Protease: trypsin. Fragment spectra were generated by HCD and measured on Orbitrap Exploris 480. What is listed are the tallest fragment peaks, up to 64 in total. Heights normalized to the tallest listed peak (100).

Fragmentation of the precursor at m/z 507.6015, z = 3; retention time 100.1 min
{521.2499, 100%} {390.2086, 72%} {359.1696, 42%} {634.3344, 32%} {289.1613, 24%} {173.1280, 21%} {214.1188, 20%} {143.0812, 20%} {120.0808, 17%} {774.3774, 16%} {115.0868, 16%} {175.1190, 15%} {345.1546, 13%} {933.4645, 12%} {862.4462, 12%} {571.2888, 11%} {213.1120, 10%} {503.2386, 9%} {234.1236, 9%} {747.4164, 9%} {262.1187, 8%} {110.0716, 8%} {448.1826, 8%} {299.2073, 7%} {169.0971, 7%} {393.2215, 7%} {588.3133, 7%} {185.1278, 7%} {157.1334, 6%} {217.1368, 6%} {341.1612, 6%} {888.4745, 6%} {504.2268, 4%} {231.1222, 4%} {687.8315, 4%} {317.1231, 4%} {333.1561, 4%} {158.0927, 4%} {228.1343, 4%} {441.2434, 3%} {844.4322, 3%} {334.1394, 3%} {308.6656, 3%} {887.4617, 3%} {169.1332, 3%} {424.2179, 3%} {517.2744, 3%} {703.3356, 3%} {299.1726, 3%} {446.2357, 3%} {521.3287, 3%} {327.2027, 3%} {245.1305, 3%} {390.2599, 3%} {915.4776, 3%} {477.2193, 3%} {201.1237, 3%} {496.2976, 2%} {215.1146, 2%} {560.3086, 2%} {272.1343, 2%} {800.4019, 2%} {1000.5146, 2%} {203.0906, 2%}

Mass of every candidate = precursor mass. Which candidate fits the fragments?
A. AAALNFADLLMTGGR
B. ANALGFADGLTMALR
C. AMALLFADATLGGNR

The answer is AAALNFADLLMTGGR, option A. The b and y ion matches total 14 for A, 1 for B and 2 for C.

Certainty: high, 99%
Ion assignments: 175.1190: y1, 289.1613: y3, 390.2086: y4, 521.2499: y5, 634.3344: y6, 747.4164: y7, 862.4462: y8, 143.0812: b2, 214.1188: b3, 327.2027: b4, 441.2434: b5, 588.3133: b6, 774.3774: b8, 887.4617: b9, 158.0927: y1-NH3, 215.1146: y2-NH3, 272.1343: y3-NH3, 503.2386: y5-H2O, 504.2268: y5-NH3, 308.6656: y6-H2O^2, 844.4322: y8-H2O, 915.4776: y9-H2O, 424.2179: b5-NH3, 571.2888: b6-NH3, 115.0868: a2, 299.2073: a4, 157.1334: internal AL-CO, 185.1278: internal AL, 217.1368: internal LM-CO, 228.1343: internal LN, 234.1236: internal NF-CO, 245.1305: internal LM, 262.1187: internal NF, 299.1726: internal ALN, 333.1561: internal NFA, 334.1394: internal FAD, 448.1826: internal NFAD, 120.0808: Imm-F